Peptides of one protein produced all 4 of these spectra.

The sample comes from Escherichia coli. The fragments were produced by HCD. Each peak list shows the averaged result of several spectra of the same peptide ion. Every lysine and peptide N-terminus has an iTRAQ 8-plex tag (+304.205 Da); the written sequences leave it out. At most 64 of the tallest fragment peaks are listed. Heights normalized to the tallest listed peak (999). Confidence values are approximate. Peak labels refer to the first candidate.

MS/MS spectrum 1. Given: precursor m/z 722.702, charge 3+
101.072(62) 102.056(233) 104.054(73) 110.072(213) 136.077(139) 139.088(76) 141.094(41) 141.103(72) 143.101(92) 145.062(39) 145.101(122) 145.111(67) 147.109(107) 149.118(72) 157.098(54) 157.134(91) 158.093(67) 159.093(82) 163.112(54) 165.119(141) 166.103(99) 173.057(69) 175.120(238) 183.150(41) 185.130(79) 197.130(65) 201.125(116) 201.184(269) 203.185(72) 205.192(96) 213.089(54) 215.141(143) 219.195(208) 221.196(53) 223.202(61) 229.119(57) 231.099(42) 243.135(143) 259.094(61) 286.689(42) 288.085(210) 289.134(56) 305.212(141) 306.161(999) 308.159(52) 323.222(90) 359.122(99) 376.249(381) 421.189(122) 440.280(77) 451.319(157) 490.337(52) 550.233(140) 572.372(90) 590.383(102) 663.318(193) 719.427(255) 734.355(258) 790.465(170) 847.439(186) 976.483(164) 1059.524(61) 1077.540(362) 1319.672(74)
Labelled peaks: 102.06 is immonium E, 104.05 is immonium M, 145.06 is int. N[Deamidated]G-CO, 157.13 is int. LA-CO, 158.09 is y1-NH3, 173.06 is int. N[Deamidated]G, 175.12 is y1, 185.13 is int. LA, 197.13 is int. LT-H2O, 201.13 is int. DI-CO, 213.09 is int. TE-H2O, 215.14 is int. LT, 229.12 is int. DI, 231.10 is int. TE, 243.14 is int. IE, 288.09 is int. N[Deamidated]GD, 289.13 is y2-NH3, 305.21 is tag ion, 306.16 is y2, 359.12 is int. AN[Deamidated]GD, 376.25 is b1, 421.19 is y3, 550.23 is y4, 572.37 is b3-H2O, 590.38 is b3, 663.32 is y5, 719.43 is b4, 734.36 is y6, 790.47 is b5, 847.44 is y7, 976.48 is y8, 1059.52 is b8-H2O, 1077.54 is b8, 1319.67 is b10
Best match: ALTEAN[Deamidated]GDIELAIEN[Deamidated]MR 99%

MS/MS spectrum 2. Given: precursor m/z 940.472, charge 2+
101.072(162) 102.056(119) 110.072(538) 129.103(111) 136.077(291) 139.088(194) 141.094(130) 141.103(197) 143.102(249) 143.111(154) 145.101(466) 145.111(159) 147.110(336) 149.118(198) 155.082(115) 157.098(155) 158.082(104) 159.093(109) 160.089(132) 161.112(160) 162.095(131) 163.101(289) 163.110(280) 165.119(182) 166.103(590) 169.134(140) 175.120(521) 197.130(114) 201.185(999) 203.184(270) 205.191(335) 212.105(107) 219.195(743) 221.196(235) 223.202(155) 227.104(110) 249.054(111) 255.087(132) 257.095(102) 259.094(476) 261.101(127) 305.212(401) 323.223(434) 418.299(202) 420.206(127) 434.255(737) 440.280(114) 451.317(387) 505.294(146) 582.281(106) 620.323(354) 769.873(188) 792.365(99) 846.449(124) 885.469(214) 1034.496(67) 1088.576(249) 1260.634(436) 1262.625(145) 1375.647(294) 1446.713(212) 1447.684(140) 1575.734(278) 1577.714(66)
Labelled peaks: 102.06 is immonium E, 175.12 is y1, 305.21 is tag ion, 420.21 is y3, 434.26 is b1, 505.29 is b2, 620.32 is b3, 792.37 is b5, 846.45 is y7, 1034.50 is b7, 1088.58 is y9, 1260.63 is y11, 1375.65 is y12, 1446.71 is y13
Best match: EAN[Deamidated]GDIELAIENMR 99%

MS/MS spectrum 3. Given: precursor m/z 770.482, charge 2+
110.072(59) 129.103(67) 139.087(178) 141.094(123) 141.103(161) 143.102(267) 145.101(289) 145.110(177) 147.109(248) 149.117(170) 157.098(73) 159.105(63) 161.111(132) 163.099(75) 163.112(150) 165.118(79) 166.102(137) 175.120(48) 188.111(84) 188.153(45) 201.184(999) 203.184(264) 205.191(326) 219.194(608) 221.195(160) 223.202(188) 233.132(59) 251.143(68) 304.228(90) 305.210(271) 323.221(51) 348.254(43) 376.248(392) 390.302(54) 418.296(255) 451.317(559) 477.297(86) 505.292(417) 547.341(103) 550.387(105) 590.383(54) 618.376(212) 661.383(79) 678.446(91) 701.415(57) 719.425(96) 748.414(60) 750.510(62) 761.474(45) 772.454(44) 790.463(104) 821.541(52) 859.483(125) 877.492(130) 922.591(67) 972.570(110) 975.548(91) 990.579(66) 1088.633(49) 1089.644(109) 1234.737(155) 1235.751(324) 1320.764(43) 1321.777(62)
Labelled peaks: 305.21 is tag ion, 348.25 is a1, 376.25 is b1, 451.32 is y1, 477.30 is a2, 505.29 is b2, 550.39 is y2, 590.38 is a3, 618.38 is b3, 701.42 is b4-H2O, 719.43 is b4, 750.51 is y4, 761.47 is precursor-H2O 2+, 772.45 is b5-H2O, 790.46 is b5, 821.54 is y5, 859.48 is b6-H2O, 877.49 is b6, 922.59 is y6, 972.57 is b7-H2O, 990.58 is b7, 1089.64 is b8
Best match: AEITASLVK 99%

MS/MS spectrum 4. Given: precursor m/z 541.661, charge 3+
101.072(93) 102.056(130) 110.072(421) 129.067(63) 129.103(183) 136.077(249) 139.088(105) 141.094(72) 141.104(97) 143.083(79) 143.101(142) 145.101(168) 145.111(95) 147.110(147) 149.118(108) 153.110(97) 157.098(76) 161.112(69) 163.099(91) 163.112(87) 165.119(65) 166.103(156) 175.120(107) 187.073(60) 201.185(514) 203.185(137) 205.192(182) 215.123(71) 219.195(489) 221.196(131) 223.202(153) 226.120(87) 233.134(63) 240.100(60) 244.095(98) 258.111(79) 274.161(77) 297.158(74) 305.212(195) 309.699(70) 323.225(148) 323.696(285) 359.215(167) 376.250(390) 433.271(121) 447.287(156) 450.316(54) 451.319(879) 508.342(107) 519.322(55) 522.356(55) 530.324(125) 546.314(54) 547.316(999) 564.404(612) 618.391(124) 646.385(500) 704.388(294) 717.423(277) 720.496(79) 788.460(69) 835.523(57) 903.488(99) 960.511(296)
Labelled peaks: 244.10 is int. ADG, 258.11 is int. AAD, 305.21 is tag ion, 376.25 is b1, 433.27 is b2, 451.32 is y1, 519.32 is a3, 530.32 is y8-NH3 2+, 547.32 is b3, 564.40 is y2, 618.39 is a4, 646.39 is b4, 717.42 is b5, 720.50 is y4, 788.46 is b6, 835.52 is y5, 903.49 is b7, 960.51 is b8
Best match: AGNVAADGVIK 99%

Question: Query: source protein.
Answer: Elongation factor Ts (tsf, P0A6P1).

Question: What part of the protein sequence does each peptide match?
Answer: AEITASLVK (2-10), ALTEANGDIELAIENMR (26-42), EANGDIELAIENMR (29-42), AGNVAADGVIK (53-63).

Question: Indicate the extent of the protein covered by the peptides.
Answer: 37 of the 283 residues, or 13%.